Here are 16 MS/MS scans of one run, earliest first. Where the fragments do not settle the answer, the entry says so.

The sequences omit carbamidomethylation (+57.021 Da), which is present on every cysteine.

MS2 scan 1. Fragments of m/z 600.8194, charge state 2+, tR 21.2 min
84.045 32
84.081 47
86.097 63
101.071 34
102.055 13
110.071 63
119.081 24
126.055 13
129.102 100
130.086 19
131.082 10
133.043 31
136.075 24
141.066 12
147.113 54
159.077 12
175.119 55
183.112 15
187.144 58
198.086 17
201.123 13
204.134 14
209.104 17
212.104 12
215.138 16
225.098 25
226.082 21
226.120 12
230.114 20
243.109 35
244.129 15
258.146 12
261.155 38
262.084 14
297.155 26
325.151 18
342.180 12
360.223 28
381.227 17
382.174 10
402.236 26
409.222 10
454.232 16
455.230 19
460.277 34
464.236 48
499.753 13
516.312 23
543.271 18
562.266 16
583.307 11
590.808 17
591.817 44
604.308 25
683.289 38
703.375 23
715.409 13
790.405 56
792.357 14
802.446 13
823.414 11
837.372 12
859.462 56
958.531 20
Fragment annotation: imm(E-H2O) = 84.045; imm(K-NH3) = 84.081; imm(L/I) = 86.097; a1 = 101.071; imm(E) = 102.055; y1-H2O = 129.102; y1-NH3 = 130.086; y1 = 147.113; b2-H2O = 225.098; b2-NH3 = 226.082; b2 = 243.109; y5-NH3 = 543.271; parent-H2O++ = 591.817; y7 = 802.446; y8 = 958.531
Best hit: QNRELEGQVK, 0.35

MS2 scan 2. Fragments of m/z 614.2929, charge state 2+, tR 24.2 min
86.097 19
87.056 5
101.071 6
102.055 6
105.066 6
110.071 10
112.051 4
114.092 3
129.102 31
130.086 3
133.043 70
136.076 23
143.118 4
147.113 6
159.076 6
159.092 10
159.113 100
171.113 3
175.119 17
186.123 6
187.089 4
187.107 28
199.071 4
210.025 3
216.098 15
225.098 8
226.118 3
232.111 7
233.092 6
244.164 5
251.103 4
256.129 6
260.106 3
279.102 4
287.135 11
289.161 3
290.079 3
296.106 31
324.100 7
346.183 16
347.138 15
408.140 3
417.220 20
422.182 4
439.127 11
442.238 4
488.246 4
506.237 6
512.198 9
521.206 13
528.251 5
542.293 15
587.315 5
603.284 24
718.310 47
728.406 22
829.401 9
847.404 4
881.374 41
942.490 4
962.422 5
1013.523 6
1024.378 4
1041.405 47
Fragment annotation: no ion series assigned
Best hit: none found

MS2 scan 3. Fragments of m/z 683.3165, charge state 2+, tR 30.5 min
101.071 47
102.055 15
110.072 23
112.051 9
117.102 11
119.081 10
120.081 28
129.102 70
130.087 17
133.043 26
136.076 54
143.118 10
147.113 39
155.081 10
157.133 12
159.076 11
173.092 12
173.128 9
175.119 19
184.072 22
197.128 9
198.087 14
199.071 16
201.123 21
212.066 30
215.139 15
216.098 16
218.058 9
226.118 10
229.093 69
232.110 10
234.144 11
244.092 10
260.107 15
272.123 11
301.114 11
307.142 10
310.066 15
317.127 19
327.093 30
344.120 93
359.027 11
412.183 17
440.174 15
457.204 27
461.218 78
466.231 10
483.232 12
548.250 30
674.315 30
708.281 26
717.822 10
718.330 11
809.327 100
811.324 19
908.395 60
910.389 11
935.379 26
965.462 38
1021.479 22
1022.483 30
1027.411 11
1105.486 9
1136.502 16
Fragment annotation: a1 = 101.071; y1-H2O = 129.102; y1-NH3 = 130.087; y1 = 147.113; b2-H2O = 198.087; b2-NH3 = 199.071; b2 = 216.098; y2 = 234.144; y4 = 466.231; y9++ = 483.232; parent-H2O++ = 674.315; y9 = 965.462; y10 = 1022.483
Best hit: QSQGPSVTDTMSK, 0.75

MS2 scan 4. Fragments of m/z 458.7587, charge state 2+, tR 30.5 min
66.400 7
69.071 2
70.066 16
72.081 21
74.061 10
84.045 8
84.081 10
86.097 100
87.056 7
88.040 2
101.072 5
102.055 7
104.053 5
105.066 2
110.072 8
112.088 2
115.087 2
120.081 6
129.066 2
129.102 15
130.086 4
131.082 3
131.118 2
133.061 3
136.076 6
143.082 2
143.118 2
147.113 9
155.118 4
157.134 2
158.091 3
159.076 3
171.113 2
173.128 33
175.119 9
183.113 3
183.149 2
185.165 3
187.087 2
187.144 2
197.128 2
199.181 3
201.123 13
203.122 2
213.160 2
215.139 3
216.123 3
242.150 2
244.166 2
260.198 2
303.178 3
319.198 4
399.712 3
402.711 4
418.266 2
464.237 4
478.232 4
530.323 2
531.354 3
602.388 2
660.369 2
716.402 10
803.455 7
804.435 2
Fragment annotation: no ion series assigned
Best hit: no reliable match

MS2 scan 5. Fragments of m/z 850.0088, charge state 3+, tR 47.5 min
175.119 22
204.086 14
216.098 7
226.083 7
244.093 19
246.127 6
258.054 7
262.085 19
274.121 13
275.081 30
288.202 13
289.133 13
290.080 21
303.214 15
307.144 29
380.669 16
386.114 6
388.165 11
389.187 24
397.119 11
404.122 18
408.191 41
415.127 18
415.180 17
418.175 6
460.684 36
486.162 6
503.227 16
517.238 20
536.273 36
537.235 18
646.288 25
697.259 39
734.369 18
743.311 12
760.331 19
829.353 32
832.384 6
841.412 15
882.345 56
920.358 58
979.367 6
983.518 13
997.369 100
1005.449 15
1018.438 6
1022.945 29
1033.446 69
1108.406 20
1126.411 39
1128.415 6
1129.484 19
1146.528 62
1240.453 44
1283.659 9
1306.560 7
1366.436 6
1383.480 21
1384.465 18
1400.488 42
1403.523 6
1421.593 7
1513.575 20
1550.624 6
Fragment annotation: no ion series assigned
Best hit: none found

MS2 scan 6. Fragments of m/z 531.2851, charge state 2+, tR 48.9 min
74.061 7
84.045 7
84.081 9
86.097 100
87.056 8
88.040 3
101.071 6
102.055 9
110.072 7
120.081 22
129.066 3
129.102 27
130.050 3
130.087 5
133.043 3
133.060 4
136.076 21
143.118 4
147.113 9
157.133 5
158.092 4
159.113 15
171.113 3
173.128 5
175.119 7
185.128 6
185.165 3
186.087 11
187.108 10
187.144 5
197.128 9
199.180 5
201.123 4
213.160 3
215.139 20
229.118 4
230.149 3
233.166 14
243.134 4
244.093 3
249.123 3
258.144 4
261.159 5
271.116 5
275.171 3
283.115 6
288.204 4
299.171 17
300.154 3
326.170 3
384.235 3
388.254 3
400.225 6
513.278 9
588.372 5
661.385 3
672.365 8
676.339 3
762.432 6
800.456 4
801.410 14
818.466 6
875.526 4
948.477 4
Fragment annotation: imm(T) = 74.061; imm(Q-NH3) = 84.045; imm(K-NH3) = 84.081; imm(L/I) = 86.097; imm(N) = 87.056; imm(D) = 88.040; imm(Q) = 101.071; imm(F) = 120.081; y1-H2O = 129.102; y1-NH3 = 130.087; y1 = 147.113; a2 = 233.166; y2-NH3 = 258.144; b2 = 261.159; y2 = 275.171; y7 = 801.410; y8 = 948.477
Best hit: LFPNTDVQK, 0.50
Another precursor seems to contribute: RNIEYNPTINIDK/3 at m/z 530.61, with b3 = 384.235; b4 = 513.278; b5 = 676.339; y7 = 800.456

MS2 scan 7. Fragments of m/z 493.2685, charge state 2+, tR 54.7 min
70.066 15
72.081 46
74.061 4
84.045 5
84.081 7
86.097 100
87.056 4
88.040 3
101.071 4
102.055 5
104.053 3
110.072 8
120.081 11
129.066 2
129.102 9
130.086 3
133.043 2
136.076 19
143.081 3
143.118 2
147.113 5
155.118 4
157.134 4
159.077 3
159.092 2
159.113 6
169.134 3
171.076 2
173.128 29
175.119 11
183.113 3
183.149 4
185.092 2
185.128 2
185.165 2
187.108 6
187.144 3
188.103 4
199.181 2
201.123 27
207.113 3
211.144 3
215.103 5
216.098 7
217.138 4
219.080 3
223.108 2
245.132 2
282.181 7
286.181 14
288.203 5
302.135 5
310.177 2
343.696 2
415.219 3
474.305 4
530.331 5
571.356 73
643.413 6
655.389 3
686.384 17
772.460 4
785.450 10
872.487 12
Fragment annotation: no ion series assigned
Best hit: no peptide assigned

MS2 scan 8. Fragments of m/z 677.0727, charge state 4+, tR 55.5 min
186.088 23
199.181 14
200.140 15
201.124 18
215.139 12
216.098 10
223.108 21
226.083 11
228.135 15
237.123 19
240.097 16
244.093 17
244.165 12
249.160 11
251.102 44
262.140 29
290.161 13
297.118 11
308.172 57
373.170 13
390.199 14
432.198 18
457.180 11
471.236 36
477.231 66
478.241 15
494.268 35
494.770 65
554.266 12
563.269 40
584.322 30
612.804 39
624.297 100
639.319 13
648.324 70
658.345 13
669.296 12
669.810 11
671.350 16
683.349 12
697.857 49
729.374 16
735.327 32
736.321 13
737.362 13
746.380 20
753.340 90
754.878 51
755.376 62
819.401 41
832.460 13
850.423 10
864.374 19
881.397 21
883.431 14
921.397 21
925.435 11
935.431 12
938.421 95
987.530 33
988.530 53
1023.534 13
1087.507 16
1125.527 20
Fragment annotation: no ion series assigned
Best hit: no reliable match

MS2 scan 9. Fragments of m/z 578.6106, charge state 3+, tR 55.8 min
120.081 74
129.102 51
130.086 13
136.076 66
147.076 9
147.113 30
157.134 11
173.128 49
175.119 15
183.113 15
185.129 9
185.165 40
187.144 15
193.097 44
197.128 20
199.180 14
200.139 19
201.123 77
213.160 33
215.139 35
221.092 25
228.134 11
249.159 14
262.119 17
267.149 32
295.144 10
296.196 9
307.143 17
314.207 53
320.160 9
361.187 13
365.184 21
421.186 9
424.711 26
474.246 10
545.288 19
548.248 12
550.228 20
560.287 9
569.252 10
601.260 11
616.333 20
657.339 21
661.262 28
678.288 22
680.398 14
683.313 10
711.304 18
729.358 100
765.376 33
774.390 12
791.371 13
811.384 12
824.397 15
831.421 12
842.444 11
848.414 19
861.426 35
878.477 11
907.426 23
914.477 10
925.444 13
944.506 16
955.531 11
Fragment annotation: y1-H2O = 129.102; y1-NH3 = 130.086; imm(Y) = 136.076; y1 = 147.113; a2 = 215.139; y2 = 307.143; y3 = 421.186; b5-H2O = 548.248; y4 = 550.228; y5-NH3 = 661.262; y5 = 678.288; b6-H2O = 711.304; y6 = 791.371; b7-H2O = 824.397; b8-H2O = 925.444
Best hit: ELADHYLTLQENCK, 0.90
Explained intensity: 25%

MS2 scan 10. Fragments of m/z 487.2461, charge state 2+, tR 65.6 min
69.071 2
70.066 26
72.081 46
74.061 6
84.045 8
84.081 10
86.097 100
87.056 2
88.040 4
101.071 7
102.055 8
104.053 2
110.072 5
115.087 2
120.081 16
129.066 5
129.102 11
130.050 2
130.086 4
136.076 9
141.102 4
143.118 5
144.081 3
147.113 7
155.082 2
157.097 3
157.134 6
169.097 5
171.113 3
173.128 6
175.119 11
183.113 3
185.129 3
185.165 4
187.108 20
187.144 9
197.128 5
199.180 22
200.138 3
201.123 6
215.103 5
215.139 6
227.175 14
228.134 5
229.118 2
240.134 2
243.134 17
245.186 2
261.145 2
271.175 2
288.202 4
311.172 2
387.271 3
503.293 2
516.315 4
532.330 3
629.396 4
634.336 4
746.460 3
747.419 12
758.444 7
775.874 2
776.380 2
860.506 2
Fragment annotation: no ion series assigned
Best hit: not identified

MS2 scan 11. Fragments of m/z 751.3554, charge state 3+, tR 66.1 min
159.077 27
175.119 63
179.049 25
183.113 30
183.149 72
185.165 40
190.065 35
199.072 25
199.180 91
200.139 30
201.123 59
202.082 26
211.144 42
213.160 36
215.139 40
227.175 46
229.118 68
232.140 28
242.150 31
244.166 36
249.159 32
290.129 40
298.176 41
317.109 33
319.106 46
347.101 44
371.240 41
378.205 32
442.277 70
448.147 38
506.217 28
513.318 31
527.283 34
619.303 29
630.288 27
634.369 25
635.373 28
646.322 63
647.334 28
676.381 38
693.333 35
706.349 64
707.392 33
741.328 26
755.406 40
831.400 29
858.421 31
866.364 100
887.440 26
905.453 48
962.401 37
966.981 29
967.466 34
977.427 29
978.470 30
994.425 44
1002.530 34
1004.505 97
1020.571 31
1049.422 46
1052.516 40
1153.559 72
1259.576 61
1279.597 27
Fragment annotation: no ion series assigned
Best hit: no confident match

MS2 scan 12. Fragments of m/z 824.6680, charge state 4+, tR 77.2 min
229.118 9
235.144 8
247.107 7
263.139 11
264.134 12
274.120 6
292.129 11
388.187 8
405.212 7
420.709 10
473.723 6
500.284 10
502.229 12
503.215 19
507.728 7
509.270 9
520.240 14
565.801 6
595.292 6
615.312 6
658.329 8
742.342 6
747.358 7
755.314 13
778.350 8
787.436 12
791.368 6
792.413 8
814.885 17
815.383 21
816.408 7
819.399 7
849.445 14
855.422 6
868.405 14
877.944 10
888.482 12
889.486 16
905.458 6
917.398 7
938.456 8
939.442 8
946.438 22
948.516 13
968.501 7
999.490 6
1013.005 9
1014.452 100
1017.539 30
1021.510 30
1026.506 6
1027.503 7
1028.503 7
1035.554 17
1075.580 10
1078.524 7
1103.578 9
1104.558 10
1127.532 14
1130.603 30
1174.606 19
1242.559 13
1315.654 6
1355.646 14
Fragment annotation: no ion series assigned
Best hit: no peptide assigned

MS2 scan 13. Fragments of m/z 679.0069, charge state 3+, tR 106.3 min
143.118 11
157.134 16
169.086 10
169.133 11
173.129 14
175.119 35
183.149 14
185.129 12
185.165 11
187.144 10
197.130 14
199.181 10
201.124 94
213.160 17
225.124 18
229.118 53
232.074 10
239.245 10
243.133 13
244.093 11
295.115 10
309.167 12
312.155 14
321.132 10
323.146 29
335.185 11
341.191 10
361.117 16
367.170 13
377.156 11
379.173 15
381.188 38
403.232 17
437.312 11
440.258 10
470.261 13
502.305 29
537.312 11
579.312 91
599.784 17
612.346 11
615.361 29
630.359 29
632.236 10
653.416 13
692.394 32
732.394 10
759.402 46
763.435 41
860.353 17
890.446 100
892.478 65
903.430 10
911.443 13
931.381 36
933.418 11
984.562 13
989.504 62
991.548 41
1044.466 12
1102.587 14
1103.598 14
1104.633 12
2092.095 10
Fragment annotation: y2-NH3 = 201.124; b2 = 232.074; b3 = 361.117; y5 = 579.312; b6 = 632.236; y6 = 692.394; y7 = 763.435; b8 = 860.353; y8 = 892.478; b9 = 931.381; y9 = 991.548; b10 = 1044.466; y10 = 1104.633
Best hit: ACEVGDIDAIVEALPTYAK, 0.99
Explained intensity: 33%

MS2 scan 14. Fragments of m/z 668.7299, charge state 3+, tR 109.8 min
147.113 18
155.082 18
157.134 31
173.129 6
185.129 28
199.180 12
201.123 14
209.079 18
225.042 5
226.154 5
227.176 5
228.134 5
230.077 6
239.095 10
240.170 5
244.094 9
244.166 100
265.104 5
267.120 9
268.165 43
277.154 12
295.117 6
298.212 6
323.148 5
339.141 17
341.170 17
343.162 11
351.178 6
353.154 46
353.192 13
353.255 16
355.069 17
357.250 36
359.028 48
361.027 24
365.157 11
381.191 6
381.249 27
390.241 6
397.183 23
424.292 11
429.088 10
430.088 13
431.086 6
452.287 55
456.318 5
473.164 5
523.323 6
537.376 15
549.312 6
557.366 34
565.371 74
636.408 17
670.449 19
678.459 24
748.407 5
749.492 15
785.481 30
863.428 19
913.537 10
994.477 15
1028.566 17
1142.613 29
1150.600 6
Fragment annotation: no ion series assigned
Best hit: no peptide assigned

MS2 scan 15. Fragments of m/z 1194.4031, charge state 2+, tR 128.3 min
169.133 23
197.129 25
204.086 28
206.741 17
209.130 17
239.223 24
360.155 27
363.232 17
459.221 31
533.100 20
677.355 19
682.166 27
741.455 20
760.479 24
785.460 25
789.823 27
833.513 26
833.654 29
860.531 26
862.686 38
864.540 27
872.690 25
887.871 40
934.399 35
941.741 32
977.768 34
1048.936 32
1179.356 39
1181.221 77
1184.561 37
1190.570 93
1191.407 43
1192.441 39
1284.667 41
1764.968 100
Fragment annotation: no ion series assigned
Best hit: none found

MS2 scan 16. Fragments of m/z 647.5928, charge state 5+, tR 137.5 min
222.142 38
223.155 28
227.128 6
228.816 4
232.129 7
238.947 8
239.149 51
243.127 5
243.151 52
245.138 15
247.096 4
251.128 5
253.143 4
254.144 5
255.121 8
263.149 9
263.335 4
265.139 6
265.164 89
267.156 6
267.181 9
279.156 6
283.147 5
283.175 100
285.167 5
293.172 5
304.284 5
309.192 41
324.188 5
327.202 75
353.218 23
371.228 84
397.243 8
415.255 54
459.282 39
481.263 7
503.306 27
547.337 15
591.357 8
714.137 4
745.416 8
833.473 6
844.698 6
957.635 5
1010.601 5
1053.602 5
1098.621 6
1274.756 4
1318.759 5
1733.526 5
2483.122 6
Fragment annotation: no ion series assigned
Best hit: no confident match

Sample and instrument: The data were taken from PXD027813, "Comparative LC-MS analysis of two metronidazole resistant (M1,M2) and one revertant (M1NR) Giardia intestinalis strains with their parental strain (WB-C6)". Species of origin: Giardia lamblia ATCC 50803. Trophozoites grown to 80% confluence in TYI-S-33, PBS-washed pellets lysed in octyl glucopyranoside/6 M urea, reduced, alkylated, on-filter trypsin digest; label-free 150 min C18 reversed-phase gradient on Q Exactive Plus Orbitrap. The sample: material: trophozoite cells; medium: TYI-S-33; strain: WB-C6; genotype: parental, metronidazole sensitive. The proteins were cleaved with trypsin. Instrument used: Q Exactive Plus. Fragmentation used: HCD.